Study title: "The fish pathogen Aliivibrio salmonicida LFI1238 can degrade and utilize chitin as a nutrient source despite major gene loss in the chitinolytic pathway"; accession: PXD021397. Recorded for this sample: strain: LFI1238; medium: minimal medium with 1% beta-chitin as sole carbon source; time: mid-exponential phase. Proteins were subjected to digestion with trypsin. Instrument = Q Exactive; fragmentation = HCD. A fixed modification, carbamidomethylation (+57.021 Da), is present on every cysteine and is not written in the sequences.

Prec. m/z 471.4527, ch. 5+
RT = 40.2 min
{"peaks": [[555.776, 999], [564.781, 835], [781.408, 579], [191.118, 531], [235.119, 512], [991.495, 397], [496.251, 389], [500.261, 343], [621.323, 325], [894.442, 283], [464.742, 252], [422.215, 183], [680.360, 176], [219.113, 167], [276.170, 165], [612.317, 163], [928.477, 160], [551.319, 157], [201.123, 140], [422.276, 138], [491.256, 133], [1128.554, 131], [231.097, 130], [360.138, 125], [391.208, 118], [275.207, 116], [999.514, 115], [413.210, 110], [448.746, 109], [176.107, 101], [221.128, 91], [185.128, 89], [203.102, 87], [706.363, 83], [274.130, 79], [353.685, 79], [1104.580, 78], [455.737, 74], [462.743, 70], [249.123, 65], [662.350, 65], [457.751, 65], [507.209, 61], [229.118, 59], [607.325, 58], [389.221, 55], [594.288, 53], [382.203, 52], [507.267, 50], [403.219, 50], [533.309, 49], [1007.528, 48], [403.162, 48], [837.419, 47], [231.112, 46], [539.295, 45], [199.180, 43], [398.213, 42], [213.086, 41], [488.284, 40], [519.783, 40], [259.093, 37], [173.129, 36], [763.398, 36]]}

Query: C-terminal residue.
K (lysine).

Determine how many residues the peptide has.
The peptide is 21 residues long.

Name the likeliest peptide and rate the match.
HPGSRPPNVADIIAFTEEFKK, 0.99

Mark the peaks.
185.128 = int. IA, 191.118 = int. AF-CO, 201.123 = int. DI-CO, 203.102 = int. TE-CO, 213.086 = int. TE-H2O, 219.113 = int. AF, 221.128 = int. FT-CO, 229.118 = int. DI, 231.097 = int. TE, 231.112 = int. FT-H2O, 235.119 = b2, 249.123 = int. FT, 259.093 = int. EE, 274.130 = b3-H2O, 275.207 = y2, 276.170 = int. FK, 360.138 = int. TEE, 382.203 = y6-H2O²⁺, 391.208 = y6²⁺, 398.213 = int. PGSR, 413.210 = b8-H2O²⁺, 422.215 = b8²⁺, 422.276 = y3, 455.737 = y7-H2O²⁺, 462.743 = b9-H2O²⁺, 464.742 = y7²⁺, 491.256 = y8-H2O²⁺, 500.261 = y8²⁺, 507.209 = int. FTEE, 507.267 = b10²⁺, 533.309 = y4-H2O, 551.319 = y4, 555.776 = b11-H2O²⁺, 564.781 = b11²⁺, 594.288 = int. PPNVAD, 612.317 = b12-H2O²⁺, 621.323 = b12²⁺, 662.350 = y5-H2O, 680.360 = y5, 763.398 = y6-H2O, 781.408 = y6, 928.477 = y7, 999.514 = y8, 1128.554 = b11

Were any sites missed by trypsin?
Yes, 1; the enzyme did not cut after K20.